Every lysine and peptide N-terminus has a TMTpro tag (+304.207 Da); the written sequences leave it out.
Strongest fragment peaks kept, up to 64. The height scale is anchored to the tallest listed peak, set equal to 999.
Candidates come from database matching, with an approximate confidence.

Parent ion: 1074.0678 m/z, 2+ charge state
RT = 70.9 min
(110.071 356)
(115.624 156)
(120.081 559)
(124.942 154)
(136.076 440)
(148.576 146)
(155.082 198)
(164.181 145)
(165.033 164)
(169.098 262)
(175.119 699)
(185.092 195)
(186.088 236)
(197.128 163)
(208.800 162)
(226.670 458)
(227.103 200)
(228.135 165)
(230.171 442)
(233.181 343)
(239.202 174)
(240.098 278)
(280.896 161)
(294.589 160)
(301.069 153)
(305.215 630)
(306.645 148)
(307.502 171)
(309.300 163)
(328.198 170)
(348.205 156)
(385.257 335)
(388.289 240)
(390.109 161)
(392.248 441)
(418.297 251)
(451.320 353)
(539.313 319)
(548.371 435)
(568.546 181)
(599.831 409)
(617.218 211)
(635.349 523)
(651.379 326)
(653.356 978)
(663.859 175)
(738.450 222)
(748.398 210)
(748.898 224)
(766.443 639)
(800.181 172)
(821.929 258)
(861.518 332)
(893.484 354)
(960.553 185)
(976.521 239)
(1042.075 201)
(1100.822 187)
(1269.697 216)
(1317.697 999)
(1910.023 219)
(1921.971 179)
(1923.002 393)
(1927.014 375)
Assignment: SFNLPM(+15.99)LMLGGGGYTIR
Confidence in the match: medium
Competing matches: SFNLPMLM(+15.99)LGGGGYTIR, very low
Positional isomers that this scan does not fully resolve.
Source protein: Histone deacetylase 1 (HDAC1, Q13547); Neutral mass: 2146.121 Da
Peak identities under the best match: 175.119: y1, 893.484: y9, 392.248: b1, 539.313: b2, 653.356: b3, 766.443: b4, 1317.697: y13-64, 635.349: b3-18, 738.450: a4, 1042.075: prec-64^2, 228.135: internal LGG, 120.081: imm(F), 136.076: imm(Y), 305.215: whole tag

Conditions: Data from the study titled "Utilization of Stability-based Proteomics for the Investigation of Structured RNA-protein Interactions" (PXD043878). Sample: Homo sapiens. Conditions of this sample: strain: LNCaP; material: nuclear lysate. Proteolysis: trypsin. The fragmentation method was HCD, and the measurements were made on Orbitrap Exploris 480.